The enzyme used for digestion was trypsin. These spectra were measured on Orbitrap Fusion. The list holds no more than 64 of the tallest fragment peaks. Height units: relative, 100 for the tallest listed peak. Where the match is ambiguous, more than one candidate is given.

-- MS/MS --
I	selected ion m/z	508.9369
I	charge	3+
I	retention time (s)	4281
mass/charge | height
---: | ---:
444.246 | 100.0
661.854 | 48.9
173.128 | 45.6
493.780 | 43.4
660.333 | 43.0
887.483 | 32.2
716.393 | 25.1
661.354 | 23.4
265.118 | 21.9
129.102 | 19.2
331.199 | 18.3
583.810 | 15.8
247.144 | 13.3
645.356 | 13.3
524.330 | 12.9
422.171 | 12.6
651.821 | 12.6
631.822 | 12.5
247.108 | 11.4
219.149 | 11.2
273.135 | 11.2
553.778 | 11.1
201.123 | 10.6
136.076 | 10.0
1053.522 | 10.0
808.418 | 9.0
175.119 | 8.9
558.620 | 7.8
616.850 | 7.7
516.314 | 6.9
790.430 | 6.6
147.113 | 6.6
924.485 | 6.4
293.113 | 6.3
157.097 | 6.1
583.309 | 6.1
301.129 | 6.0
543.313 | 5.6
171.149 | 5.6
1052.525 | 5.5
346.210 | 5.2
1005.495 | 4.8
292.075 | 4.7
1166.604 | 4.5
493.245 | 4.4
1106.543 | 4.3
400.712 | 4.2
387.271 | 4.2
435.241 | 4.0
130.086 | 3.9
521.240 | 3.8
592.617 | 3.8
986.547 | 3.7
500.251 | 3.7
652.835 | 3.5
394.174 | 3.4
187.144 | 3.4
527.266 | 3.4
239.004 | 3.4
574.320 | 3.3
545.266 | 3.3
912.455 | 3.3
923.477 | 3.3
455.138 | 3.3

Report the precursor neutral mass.
Taking the proton mass 1.00728 off the m/z and then multiplying by 3 gives 1523.789 Da.

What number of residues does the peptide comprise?
Its length is 12 residues.

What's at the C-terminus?
R (arginine).

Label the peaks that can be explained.
175.12 y1, 387.27 y3, 524.33 y4, 331.20 y5++, 790.43 y6, 887.48 y7, 444.25 y7++, 986.55 y8, 493.78 y8++, 543.31 y9++, 616.85 y10++, 293.11 b2, 435.24 y7-H2O++, 422.17 b3-H2O, 521.24 b4-H2O, 265.12 a2, 346.21 internal FVV, 136.08 Imm-Y

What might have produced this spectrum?
  EYFVVPEHHIVR (99%)

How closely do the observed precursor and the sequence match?
The calculated m/z is 508.9368, so the error is +0.2 ppm.

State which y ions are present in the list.
y1, y3, y4, y5, y6, y7, y8, y9 and y10.